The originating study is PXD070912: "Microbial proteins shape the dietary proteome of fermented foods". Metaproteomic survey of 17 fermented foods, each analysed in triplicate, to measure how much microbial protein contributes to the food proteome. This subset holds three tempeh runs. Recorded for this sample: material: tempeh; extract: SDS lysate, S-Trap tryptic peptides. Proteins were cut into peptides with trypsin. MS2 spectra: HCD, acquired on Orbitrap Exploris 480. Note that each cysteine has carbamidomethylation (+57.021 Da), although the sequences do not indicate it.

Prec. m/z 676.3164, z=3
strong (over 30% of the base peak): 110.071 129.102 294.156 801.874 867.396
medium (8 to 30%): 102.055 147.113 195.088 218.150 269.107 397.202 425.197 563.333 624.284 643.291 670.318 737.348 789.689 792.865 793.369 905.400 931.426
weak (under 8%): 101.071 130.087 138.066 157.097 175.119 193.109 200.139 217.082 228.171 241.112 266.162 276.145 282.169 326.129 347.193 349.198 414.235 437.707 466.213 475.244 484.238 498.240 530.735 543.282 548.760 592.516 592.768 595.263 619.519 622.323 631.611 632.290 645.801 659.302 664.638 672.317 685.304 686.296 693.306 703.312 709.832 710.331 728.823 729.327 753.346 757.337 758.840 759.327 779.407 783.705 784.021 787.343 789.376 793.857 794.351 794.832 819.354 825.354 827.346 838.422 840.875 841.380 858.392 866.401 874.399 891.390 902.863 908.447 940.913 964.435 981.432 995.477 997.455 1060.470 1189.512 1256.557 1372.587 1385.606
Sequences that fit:
1) VGHMPSTKEEGHDFQEAK [very high, 99%]
PTMs: none; Elemental formula: C86H131N25O30S; Bond coverage: 16 of 17; Specificity: one end was not made by the enzyme
Peak identities: [(101.071, "Imm-Q"), (102.055, "Imm-E"), (110.071, "Imm-H"), (129.102, "a2"), (130.087, "y1-NH3"), (147.113, "y1"), (157.097, "b2"), (195.088, "int. GH"), (200.139, "y2-H2O"), (218.150, "y2"), (241.112, "int. HM-CO"), (266.162, "a3"), (269.107, "int. HM"), (276.145, "b3-H2O"), (294.156, "b3"), (326.129, "int. GHM"), (347.193, "y3"), (397.202, "a4"), (414.235, "int. PSTK"), (425.197, "b4"), (437.707, "y7++"), (466.213, "y8++"), (484.238, "b9++"), (530.735, "y9++"), (543.282, "int. PSTKE"), (548.760, "b10++"), (595.263, "y10++"), (622.323, "y5"), (624.284, "y16+++"), (643.291, "y17+++"), (645.801, "b12++"), (659.302, "y11++"), (670.318, "prec-H2O+++"), (672.317, "int. PSTKEE"), (703.312, "b13++"), (709.832, "y12++"), (710.331, "b7"), (737.348, "y6"), (753.346, "y13++"), (792.865, "y14-H2O++"), (793.369, "y14-NH3++"), (801.874, "y14++"), (838.422, "b8"), (840.875, "b15++"), (841.380, "b15++ iso1"), (858.392, "y15-H2O++"), (867.396, "y15++"), (874.399, "y7"), (905.400, "b16++"), (931.426, "y8"), (940.913, "b17++"), (964.435, "y17++"), (1060.470, "y9"), (1189.512, "y10")]